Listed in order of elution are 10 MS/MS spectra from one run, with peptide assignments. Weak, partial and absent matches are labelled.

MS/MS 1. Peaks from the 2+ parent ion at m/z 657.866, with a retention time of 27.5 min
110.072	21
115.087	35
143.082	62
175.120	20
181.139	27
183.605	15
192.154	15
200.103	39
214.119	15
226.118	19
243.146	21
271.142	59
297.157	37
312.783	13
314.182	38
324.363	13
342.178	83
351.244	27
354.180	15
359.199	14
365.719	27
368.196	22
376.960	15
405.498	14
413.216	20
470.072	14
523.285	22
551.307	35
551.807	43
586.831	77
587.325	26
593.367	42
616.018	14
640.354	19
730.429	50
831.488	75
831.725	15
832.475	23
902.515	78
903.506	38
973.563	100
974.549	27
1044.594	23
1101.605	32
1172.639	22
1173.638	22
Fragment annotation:
* 181.139 = y1 +R[Label:13C(6)]
* 351.244 = y3 +VA
* 593.367 = y5 +LE
* 730.429 = y6 +H
* 831.488 = y7 +T
* 902.515 = y8 +A
* 973.563 = y9 +A
* 1044.594 = y10 +A
* 1101.605 = y11 +G
* 551.307 = y11 2+
* 1172.639 = y12 +A
* 586.831 = y12 2+
* 143.082 = b2 +AA
* 214.119 = b3 +A
* 271.142 = b4 +G
* 342.178 = b5 +A
* 413.216 = b6 +A
* 523.285 = b12-H2O 2+
* 115.087 = a2
* 243.146 = a4
* 314.182 = a5
* 200.103 = int(AAG)
* 110.072 = imm H
* 551.807 = y11 2+ 13C
* 1173.638 = y12 13C
Best hit: AAAGAAATHLEVAR[Label:13C(6)] (confident)
Elemental formula: C49[13C]6H93N19O18; Bonds covered: 10 of 13; Organism: Homo sapiens; Order taken from the database: L10-E11, V12-A13

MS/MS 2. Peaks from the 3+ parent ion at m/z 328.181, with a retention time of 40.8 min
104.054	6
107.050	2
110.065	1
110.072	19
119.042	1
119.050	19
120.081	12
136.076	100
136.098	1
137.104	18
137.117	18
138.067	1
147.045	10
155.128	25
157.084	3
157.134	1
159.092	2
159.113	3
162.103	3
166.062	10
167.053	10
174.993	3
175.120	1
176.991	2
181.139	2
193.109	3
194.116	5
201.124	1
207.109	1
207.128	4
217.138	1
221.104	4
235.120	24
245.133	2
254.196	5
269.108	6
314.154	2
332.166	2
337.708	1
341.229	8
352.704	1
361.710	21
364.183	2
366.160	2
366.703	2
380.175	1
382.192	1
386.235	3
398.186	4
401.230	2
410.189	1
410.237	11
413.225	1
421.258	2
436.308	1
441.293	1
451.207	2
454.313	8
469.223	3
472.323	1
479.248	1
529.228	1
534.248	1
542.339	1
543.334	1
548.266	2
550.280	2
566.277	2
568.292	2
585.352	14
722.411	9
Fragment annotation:
* 155.128 = y1 +K[Label:13C(6)15N(2)]
* 254.196 = y2 +V
* 341.229 = y3 +S
* 454.313 = y4 +L
* 585.352 = y5 +M
* 722.411 = y6 +H
* 361.710 = y6 2+
* 410.237 = y7 2+ +P
* 398.186 = b3 +YPH
* 529.228 = b4 +M
* 137.117 = y1-H2O
* 352.704 = y6-H2O 2+
* 401.230 = y7-H2O 2+
* 380.175 = b3-H2O
* 201.124 = int(LS)
* 217.138 = int(ML-CO)
* 235.120 = int(PH)
* 245.133 = int(ML)
* 269.108 = int(HM)
* 314.154 = int(MLS-H2O)
* 332.166 = int(MLS)
* 366.160 = int(PHM)
* 382.192 = int(HML)
* 469.223 = int(HMLS)
* 479.248 = int(PHML)
* 566.277 = int(PHMLS)
* 104.054 = imm M
* 110.072 = imm H
* 136.076 = imm Y
Best hit: YPHMLSVK[Label:13C(6)15N(2)] (confident)
Elemental formula: C39[13C]6H71N9[15N]2O11S; Bonds covered: 7 of 7; Organism: Homo sapiens; Order taken from the database: none

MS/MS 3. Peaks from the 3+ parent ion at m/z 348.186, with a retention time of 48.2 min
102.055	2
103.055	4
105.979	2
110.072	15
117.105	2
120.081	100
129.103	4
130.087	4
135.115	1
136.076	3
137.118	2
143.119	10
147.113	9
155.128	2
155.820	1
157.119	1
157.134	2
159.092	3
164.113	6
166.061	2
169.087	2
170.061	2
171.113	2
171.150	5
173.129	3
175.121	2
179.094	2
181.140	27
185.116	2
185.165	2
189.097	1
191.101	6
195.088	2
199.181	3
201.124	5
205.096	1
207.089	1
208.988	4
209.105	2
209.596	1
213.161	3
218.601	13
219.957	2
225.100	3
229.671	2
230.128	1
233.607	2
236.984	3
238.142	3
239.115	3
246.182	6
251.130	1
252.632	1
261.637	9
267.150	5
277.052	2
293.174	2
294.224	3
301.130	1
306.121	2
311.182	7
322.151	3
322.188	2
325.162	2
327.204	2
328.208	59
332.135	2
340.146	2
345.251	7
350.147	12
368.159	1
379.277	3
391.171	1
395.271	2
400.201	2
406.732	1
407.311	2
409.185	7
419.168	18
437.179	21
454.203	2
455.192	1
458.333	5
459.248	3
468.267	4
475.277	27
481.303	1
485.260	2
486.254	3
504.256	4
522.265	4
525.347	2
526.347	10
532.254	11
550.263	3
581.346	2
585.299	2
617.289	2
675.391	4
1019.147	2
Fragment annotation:
* 181.140 = y1 +R[Label:13C(6)]
* 328.208 = y2 +F
* 475.277 = y3 +F
* 238.142 = y3 2+
* 675.391 = y5 +SL
* 406.732 = y6 2+ +H
* 368.159 = b3 +ETH
* 455.192 = b4 +S
* 164.113 = y1-NH3
* 311.182 = y2-NH3
* 350.147 = b3-H2O
* 437.179 = b4-H2O
* 550.263 = b5-H2O
* 102.055 = a1
* 173.129 = int(SL-CO)
* 201.124 = int(SL)
* 207.089 = int(HS-H2O)
* 225.100 = int(HS)
* 239.115 = int(TH)
* 110.072 = imm H
* 120.081 = imm F
Best hit: ETHSLFFR[Label:13C(6)] (confident)
Elemental formula: C42[13C]6H69N13O13; Bonds covered: 6 of 7; Organism: Homo sapiens; Order taken from the database: E1-T2

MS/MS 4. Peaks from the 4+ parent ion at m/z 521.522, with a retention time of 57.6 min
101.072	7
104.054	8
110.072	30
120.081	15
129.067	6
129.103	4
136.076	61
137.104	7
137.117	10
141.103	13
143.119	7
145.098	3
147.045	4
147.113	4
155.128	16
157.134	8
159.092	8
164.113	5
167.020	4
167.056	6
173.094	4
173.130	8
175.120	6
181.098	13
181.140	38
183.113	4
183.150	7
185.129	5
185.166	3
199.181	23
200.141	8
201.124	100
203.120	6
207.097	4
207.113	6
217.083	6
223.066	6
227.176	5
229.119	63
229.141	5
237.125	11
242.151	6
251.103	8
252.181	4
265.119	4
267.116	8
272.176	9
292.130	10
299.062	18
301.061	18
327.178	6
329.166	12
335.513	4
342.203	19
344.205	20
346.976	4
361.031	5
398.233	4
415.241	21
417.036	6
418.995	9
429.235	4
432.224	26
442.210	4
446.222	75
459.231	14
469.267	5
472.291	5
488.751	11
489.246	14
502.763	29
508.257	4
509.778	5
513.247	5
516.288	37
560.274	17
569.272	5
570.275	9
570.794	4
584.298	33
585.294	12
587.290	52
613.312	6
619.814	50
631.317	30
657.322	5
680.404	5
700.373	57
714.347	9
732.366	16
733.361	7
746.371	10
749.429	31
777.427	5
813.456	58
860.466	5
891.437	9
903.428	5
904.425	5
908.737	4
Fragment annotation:
* 181.140 = y1 +R[Label:13C(6)]
* 344.205 = y2 +Y
* 415.241 = y3 +A
* 516.288 = y4 +T
* 631.317 = y5 +D
* 732.366 = y6 +T
* 429.235 = b3 +R[Label:13C(6)]HE
* 560.274 = b4 +M
* 657.322 = b5 +P
* 329.166 = b5 2+
* 891.437 = b7 +PH
* 446.222 = b7 2+
* 502.763 = b8 2+ +I
* 335.513 = b8 3+
* 584.298 = b9 2+ +Y
* 619.814 = b10 2+ +A
* 164.113 = y1-NH3
* 327.178 = y2-NH3
* 613.312 = y5-H2O
* 714.347 = y6-H2O
* 104.054 = imm M
* 110.072 = imm H
* 136.076 = imm Y
Best hit: R[Label:13C(6)]HEMPPHIYAITDTAYR[Label:13C(6)] (confident)
Elemental formula: C80[13C]12H139N27O26S; Bonds covered: 13 of 16; Organism: Homo sapiens; Order taken from the database: R1-E3, P6-H7

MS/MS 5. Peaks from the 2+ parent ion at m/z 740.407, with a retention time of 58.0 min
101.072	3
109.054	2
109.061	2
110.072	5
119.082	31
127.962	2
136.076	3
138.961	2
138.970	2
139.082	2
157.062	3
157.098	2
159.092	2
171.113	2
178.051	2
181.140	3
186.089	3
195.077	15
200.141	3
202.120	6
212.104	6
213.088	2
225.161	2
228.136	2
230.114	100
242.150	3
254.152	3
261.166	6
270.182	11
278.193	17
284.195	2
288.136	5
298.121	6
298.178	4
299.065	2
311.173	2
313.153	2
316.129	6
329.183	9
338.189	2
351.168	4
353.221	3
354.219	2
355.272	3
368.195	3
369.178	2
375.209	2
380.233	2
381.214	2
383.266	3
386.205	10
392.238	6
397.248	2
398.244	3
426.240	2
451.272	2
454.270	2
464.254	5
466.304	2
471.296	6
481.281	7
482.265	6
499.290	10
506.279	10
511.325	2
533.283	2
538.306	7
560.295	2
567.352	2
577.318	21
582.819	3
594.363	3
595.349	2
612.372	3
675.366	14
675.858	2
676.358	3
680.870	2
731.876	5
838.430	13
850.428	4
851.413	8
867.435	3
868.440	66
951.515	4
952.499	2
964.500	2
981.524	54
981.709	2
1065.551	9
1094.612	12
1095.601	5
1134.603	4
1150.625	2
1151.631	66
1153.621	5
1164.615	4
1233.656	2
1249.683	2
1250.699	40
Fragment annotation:
* 181.140 = y1 +R[Label:13C(6)]
* 278.193 = y2 +P
* 392.238 = y3 +N
* 506.279 = y4 +N
* 577.318 = y5 +A
* 868.440 = y7 +QY
* 981.524 = y8 +I
* 1094.612 = y9 +L
* 1151.631 = y10 +G
* 1250.699 = y11 +V
* 230.114 = b2 +TQ
* 329.183 = b3 +V
* 386.205 = b4 +G
* 499.290 = b5 +L
* 612.372 = b6 +I
* 261.166 = y2-NH3
* 375.209 = y3-NH3
* 560.295 = y5-NH3
* 851.413 = y7-NH3
* 964.500 = y8-NH3
* 1134.603 = y10-NH3
* 212.104 = b2-H2O
* 213.088 = b2-NH3
* 311.173 = b3-H2O
* 368.195 = b4-H2O
* 369.178 = b4-NH3
* 481.281 = b5-H2O
* 482.265 = b5-NH3
* 594.363 = b6-H2O
* 595.349 = b6-NH3
* 202.120 = a2
* 471.296 = a5
* 157.098 = int(VG)
* 171.113 = int(GL)
* 186.089 = int(AN)
* 200.141 = int(QV-CO)
* 228.136 = int(QV)
* 242.150 = int(IQ)
* 270.182 = int(VGL)
* 383.266 = int(VGLI)
* 398.244 = int(QVGL)
* 101.072 = imm Q
* 136.076 = imm Y
Best hit: TQVGLIQYANNPR[Label:13C(6)] (confident)
Elemental formula: C58[13C]6H104N20O20; Bonds covered: 10 of 12; Organism: Homo sapiens; Order taken from the database: T1-Q2, Q7-Y8

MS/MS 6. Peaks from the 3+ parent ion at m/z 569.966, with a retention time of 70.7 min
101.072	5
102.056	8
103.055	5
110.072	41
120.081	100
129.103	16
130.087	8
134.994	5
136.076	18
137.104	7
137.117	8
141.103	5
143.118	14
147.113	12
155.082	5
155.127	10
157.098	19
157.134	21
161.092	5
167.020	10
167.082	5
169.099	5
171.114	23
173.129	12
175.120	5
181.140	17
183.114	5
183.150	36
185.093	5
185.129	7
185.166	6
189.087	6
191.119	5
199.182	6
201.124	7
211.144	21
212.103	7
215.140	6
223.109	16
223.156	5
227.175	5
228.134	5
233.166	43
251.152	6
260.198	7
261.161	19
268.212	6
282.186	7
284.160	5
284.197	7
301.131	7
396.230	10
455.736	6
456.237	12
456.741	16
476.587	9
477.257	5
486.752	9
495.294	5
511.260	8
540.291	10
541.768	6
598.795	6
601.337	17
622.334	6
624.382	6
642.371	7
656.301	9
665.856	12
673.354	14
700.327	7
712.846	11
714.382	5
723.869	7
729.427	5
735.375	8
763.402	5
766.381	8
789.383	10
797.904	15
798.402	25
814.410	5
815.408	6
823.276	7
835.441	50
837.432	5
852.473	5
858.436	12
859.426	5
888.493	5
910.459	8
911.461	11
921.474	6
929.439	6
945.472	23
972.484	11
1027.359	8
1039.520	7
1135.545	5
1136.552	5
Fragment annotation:
* 181.140 = y1 +R[Label:13C(6)]
* 282.186 = y2 +T
* 495.294 = y4 +NV
* 642.371 = y5 +F
* 858.436 = y7 +SE
* 945.472 = y8 +S
* 541.768 = y9 2+ +H
* 598.795 = y10 2+ +N
* 656.301 = y11 2+ +D
* 712.846 = y12 2+ +L
* 797.904 = y14 2+ +GL
* 171.114 = b2 +LG
* 284.197 = b3 +L
* 763.402 = b7
* 789.383 = y14-NH3 2+
* 143.118 = a2
* 102.056 = imm E
* 110.072 = imm H
* 120.081 = imm F
* 798.402 = y14 2+ 13C
Best hit: LGLLDNHSSEFNVTR[Label:13C(6)] (confident)
Elemental formula: C67[13C]6H116N22O25; Bonds covered: 12 of 14; Organism: Homo sapiens; Order taken from the database: S9-E10, N12-V13

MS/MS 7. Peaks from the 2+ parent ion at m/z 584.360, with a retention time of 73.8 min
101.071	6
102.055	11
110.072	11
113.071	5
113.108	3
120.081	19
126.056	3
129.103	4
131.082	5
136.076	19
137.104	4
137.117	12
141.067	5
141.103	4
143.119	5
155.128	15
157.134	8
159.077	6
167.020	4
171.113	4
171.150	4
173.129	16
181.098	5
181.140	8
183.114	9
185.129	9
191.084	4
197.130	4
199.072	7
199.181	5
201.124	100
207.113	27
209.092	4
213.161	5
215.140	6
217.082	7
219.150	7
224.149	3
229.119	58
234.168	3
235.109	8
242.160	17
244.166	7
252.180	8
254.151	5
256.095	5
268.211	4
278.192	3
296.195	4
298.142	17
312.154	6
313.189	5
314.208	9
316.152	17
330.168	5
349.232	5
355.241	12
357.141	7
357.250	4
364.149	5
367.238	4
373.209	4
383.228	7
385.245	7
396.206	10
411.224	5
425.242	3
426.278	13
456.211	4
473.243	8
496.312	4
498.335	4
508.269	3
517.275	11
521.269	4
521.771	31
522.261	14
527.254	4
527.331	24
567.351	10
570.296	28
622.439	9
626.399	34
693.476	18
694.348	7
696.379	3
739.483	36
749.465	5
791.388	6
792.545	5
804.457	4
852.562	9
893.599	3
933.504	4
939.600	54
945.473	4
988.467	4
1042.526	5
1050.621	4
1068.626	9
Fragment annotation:
* 155.128 = y1 +K[Label:13C(6)15N(2)]
* 242.160 = y2 +S
* 355.241 = y3 +I
* 426.278 = y4 +A
* 527.331 = y5 +T
* 626.399 = y6 +V
* 739.483 = y7 +L
* 852.562 = y8 +L
* 939.600 = y9 +S
* 229.119 = b2 +VE
* 316.152 = b3 +S
* 137.117 = y1-H2O
* 224.149 = y2-H2O
* 1050.621 = y10-H2O
* 298.142 = b3-H2O
* 411.224 = b4-H2O
* 201.124 = a2
* 157.134 = int(AI-CO)
* 185.129 = int(AI)
* 199.072 = int(ES-H2O)
* 213.161 = int(LV)
* 217.082 = int(ES)
* 296.195 = int(SLL-H2O)
* 312.154 = int(ESL-H2O)
* 314.208 = int(SLL)
* 330.168 = int(ESL)
* 373.209 = int(TAIS)
* 385.245 = int(LVTA)
* 102.055 = imm E
Best hit: VESLLVTAISK[Label:13C(6)15N(2)] (confident)
Elemental formula: C46[13C]6H94N10[15N]2O17; Bonds covered: 9 of 10; Organism: Homo sapiens; Order taken from the database: V1-E2

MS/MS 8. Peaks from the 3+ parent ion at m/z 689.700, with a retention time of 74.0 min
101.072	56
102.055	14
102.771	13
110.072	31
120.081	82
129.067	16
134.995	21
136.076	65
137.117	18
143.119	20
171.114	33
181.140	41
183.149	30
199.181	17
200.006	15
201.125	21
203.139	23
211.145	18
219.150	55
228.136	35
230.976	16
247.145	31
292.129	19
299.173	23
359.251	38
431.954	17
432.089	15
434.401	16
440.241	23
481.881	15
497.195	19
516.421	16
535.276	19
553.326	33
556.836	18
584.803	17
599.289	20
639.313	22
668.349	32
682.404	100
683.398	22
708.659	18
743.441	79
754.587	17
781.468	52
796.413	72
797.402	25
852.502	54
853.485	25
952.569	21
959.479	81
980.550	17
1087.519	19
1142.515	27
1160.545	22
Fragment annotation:
* 181.140 = y1 +R[Label:13C(6)]
* 440.241 = y3 +MQ
* 553.326 = y4 +I
* 668.349 = y5 +D
* 796.413 = y6 +Q
* 959.479 = y7 +Y
* 1087.519 = y8 +Q
* 359.251 = b3 +R[Label:13C(6)]PV
* 682.404 = b6 +PPE
* 781.468 = b7 +V
* 852.502 = b8 +A
* 599.289 = y9-H2O 2+
* 797.402 = y13-H2O 2+
* 143.119 = int(VA-CO)
* 171.114 = int(VA)
* 292.129 = int(QY)
* 299.173 = int(VAQ)
* 101.072 = imm Q
* 102.055 = imm E
* 136.076 = imm Y
Best hit: R[Label:13C(6)]PVPPEVAQQYQDIMQR[Label:13C(6)] (confident)
Elemental formula: C77[13C]12H143N27O27S; Bonds covered: 11 of 16; Organism: Homo sapiens; Order taken from the database: R1-V3, P4-E6, M15-Q16

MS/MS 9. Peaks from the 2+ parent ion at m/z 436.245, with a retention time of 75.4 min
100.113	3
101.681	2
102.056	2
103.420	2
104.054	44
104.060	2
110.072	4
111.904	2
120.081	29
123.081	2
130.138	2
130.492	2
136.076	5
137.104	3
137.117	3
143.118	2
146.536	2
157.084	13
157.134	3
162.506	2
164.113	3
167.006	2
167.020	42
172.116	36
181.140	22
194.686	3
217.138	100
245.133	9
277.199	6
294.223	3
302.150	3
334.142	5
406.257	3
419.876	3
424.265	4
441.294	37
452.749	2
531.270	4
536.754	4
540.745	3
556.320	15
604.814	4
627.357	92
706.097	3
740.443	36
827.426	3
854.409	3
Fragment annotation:
* 181.140 = y1 +R[Label:13C(6)]
* 294.223 = y2 +L
* 441.294 = y3 +F
* 556.320 = y4 +D
* 627.357 = y5 +A
* 740.443 = y6 +I
* 245.133 = b2 +MI
* 164.113 = y1-NH3
* 277.199 = y2-NH3
* 424.265 = y3-NH3
* 217.138 = a2
* 334.142 = int(ADF)
* 104.054 = imm M
* 120.081 = imm F
Best hit: MIADFLR[Label:13C(6)] (possible) or MLADFLR[Label:13C(6)] (possible)

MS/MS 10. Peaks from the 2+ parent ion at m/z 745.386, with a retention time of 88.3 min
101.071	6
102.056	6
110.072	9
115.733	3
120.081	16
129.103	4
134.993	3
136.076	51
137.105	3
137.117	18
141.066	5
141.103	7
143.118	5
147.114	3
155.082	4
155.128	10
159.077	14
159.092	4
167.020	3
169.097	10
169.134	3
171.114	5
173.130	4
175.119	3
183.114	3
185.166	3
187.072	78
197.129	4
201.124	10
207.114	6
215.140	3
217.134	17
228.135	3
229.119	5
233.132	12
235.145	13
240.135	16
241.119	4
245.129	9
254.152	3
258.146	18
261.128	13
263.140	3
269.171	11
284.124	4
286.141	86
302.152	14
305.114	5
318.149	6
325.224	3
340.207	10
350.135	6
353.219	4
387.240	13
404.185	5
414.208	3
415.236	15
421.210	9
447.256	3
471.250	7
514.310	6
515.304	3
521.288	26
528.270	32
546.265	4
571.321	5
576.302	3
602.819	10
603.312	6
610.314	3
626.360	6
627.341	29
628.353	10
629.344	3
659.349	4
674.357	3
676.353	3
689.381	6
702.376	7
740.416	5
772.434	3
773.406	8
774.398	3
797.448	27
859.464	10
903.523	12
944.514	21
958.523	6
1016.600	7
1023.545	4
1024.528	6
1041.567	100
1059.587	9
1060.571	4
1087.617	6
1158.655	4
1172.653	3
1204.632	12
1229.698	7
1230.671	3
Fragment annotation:
* 155.128 = y1 +K[Label:13C(6)15N(2)]
* 269.171 = y2 +N
* 340.207 = y3 +A
* 471.250 = y4 +M
* 528.270 = y5 +G
* 627.341 = y6 +V
* 797.448 = y8 +GI
* 944.514 = y9 +F
* 1041.567 = y10 +P
* 521.288 = y10 2+
* 1204.632 = y11 +Y
* 602.819 = y11 2+
* 187.072 = b2 +GE
* 286.141 = b3 +V
* 137.117 = y1-H2O
* 610.314 = y6-NH3
* 159.077 = a2
* 258.146 = a3
* 143.118 = int(GI-CO)
* 171.114 = int(GI)
* 201.124 = int(EV-CO)
* 217.134 = int(PF-CO)
* 229.119 = int(EV)
* 235.145 = int(VY-CO)
* 245.129 = int(PF)
* 263.140 = int(VY)
* 302.152 = int(PFG)
* 415.236 = int(PFGI)
* 102.056 = imm E
* 120.081 = imm F
* 136.076 = imm Y
Best hit: GEVYPFGIVGMANK[Label:13C(6)15N(2)] (confident)
Elemental formula: C62[13C]6H104N14[15N]2O19S; Bonds covered: 11 of 13; Organism: Homo sapiens; Order taken from the database: G1-E2, G7-I8

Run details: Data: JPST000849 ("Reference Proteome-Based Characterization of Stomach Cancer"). The analysed material came from Homo sapiens. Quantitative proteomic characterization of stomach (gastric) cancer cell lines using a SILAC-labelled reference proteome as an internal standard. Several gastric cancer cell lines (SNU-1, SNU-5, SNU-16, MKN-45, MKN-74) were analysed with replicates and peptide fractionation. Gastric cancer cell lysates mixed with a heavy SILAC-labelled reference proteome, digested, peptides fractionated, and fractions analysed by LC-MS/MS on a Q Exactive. Recorded for this sample: strain: SNU-16; material: cells; health: stomach cancer; fraction: fraction 6. Protease: trypsin. The instrument was Q Exactive, and the fragmentation method was HCD.